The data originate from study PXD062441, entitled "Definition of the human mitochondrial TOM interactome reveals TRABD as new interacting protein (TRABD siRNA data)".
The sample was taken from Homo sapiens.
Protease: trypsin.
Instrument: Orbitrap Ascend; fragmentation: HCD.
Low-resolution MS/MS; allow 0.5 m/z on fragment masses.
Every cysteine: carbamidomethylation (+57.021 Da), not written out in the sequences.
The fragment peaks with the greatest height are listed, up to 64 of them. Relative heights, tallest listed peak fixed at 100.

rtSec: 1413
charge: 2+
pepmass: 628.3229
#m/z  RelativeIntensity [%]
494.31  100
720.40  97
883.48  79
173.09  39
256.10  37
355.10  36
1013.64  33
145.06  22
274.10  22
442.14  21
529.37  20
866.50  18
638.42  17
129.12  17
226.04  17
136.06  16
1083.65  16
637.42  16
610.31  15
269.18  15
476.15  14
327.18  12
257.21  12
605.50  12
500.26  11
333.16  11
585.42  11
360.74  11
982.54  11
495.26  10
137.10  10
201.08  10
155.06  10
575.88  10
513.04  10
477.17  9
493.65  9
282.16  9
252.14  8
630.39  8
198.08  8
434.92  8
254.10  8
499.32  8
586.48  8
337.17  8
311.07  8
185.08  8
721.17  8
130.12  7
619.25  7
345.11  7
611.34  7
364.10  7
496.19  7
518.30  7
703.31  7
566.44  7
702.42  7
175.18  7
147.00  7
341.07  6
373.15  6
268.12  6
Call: TATVYPEPQNK(+8.01), 0.99
Chemical formula: C49[13C]6H86N12[15N]2O19
Calculated monoisotopic mass: 1254.6336 Da
Bond coverage: 6 of 10
Protein's organism: Homo sapiens
Order taken from the database: T1-A2, P6-E7, P8-Q9, N10-K11
Labelled peaks:
- imm(Y), 136.06
- a2+, 145.06
- b2-H2O+ or y1+, 155.06
- b2+, 173.09
- y2-NH3+, 252.14
- b3-H2O+, 256.10
- y2+, 269.18
- b3+, 274.10
- a4+, 345.11
- b4-H2O+, 355.10
- y6++, 360.74
- b4+, 373.15
- y4+, 494.31
- y4+ M+1, 495.26
- b5-H2O+, 518.30
- precursor-H2O++, 619.25
- y6-H2O+, 702.42
- y6-NH3+, 703.31
- y6+, 720.40
- y7+, 883.48
- y8+, 982.54
- y9+, 1083.65